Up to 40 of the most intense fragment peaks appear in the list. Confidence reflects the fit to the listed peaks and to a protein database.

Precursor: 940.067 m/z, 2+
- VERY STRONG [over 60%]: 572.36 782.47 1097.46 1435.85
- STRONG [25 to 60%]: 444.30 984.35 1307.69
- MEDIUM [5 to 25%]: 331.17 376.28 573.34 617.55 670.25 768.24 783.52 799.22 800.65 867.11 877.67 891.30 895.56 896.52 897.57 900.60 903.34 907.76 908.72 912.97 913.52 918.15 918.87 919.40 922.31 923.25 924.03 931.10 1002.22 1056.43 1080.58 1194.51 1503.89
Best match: [TMT6plex]-TIPEEANIPIPVK[TMT6plex]
P(correct): 98%
Alternatives: none close
PTMs: a TMT 6/10/11-plex tag on the N-terminus and a TMT 6/10/11-plex tag on K13
Elemental formula: C81[13C]8H149N17[15N]2O24
Calculated mass: 1878.1232 Da
Matched intensity: 77%
Bond coverage: 9 of 12
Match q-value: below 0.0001
Species: Mus musculus
Precursor neutral mass: 1878.119 Da
Explained peaks: 782.47 (y5); 572.36 (y3); 1097.46 (b8); 1435.85 (y11); 1307.69 (b10); 984.35 (b7); 444.30 (b2); 799.22 (b5); 376.28 (y1); 783.52 (y5 iso1); 1080.58 (y8); 931.10 (parent-18^2+); 895.56 (y6); 331.17 (b1); 1503.89 (b12); 896.52 (y6 iso1); 670.25 (b4); 1194.51 (b9); 573.34 (y3 iso1); 877.67 (y6-18)

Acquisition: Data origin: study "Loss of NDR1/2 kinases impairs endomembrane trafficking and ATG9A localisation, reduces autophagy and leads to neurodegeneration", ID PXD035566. Organism: Mus musculus. The sample: strain: C57BL/6J background; material: hippocampus; time: postnatal day 20; extract: total proteome (phospho-enrichment flow-through), high-pH reversed-phase fraction; tmt mix: 5 control and 5 Ndr1/2 double knockout hippocampi; fraction: high-pH fraction 4. The sample was digested using trypsin. Data were collected with CID fragmentation on Orbitrap Eclipse. Fragment m/z values are accurate only to about 0.5.